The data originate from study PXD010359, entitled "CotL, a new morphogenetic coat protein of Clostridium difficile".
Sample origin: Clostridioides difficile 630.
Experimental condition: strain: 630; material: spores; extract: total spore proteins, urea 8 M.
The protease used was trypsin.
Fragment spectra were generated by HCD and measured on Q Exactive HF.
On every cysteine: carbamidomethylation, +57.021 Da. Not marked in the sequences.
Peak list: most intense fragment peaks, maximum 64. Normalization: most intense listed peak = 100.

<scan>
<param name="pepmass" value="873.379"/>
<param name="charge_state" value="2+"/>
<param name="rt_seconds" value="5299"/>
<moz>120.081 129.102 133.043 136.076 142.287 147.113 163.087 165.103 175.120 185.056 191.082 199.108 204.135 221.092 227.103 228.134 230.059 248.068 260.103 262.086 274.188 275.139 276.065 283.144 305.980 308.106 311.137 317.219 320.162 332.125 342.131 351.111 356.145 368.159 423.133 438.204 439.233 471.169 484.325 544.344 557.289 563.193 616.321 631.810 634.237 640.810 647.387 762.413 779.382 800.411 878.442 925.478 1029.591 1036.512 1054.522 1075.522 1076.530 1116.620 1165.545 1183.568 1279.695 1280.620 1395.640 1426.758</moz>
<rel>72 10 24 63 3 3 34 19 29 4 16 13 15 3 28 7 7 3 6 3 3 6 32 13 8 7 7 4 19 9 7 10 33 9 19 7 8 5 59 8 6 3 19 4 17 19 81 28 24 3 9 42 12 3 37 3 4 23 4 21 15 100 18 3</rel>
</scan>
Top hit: (carb)-FCDPEEYDYPLVR (0.90)
Modifications: carbamylation on the N-terminus
Molecular formula: C78H108N18O26S
Calculated mass: 1744.7403 Da
Explained intensity: 71%
Backbone bonds with an ion: 11 of 12
From protein: (R)-2-hydroxyisocaproyl-CoA dehydratase beta subunit (hadC, Q5U923)
Position in protein: 324-336
Protein's organism: Clostridioides difficile
Neutral mass: 1744.743 Da
Assignments: 175.120 y1 +R | 274.188 y2 +V | 484.325 y4 +PL | 647.387 y5 +Y | 762.413 y6 +D | 925.478 y7 +Y | 1054.522 y8 +E | 1183.568 y9 +E | 1280.620 y10 +P | 640.810 y10²⁺ | 1395.640 y11 +D | 191.082 b1 +(carb)-F | 351.111 b2 +C | 563.193 b4 +DP | 1036.512 y8-H2O | 1165.545 y9-H2O | 631.810 y10-H2O²⁺ | 163.087 a1 | 199.108 int PE-CO | 227.103 int PE | 248.068 int CD-CO | 276.065 int CD | 342.131 int DPE | 356.145 int PEE | 634.237 int PEEYD | 120.081 immonium F | 133.043 immonium C(cam) | 136.076 immonium Y